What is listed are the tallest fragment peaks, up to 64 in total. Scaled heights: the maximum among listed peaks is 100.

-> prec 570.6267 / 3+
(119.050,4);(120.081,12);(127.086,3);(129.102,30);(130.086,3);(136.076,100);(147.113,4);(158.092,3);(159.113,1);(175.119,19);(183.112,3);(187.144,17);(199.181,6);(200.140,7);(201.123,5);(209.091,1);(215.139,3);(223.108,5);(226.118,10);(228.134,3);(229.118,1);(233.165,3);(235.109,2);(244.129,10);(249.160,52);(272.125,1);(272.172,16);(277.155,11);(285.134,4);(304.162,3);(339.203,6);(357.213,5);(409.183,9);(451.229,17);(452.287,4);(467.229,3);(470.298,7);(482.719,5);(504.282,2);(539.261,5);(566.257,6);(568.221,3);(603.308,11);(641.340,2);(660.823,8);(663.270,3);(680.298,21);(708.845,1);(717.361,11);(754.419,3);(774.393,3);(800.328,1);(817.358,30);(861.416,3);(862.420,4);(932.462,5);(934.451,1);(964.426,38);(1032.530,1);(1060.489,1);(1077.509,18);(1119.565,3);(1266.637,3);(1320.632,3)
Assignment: YLLDKLFHNDFER
ID confidence: 99%
Next best: -
Modifications: none; Formula: C80H116N20O22; Monoisotopic mass: 1708.8573 Da; Cleavages seen: 11 of 12; Neutral mass: 1708.858 Da; Stretches of unproven order: Y1-L2
Annotated peaks: 175.119 is y1, 304.162 is y2, 451.229 is y3, 226.118 is y3^2, 566.257 is y4, 680.298 is y5, 817.358 is y6, 409.183 is y6^2, 964.426 is y7, 482.719 is y7^2, 1077.509 is y8, 539.261 is y8^2, 603.308 is y9^2, 1320.632 is y10, 660.823 is y10^2, 717.361 is y11^2, 277.155 is b2, 158.092 is y1-NH3, 663.270 is y5-NH3, 800.328 is y6-NH3, 1060.489 is y8-NH3, 708.845 is y11-NH3^2, 249.160 is a2, 201.123 is internal LD-CO, 229.118 is internal LD, 244.129 is internal DK, 285.134 is internal FH, 357.213 is internal LDK, 470.298 is internal LLDK, 504.282 is internal DKLF, 120.081 is immonium F, 136.076 is immonium Y

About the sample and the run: The sample analysed here came from Dreissena polymorpha. Enzyme: trypsin. The instrument used was Q Exactive.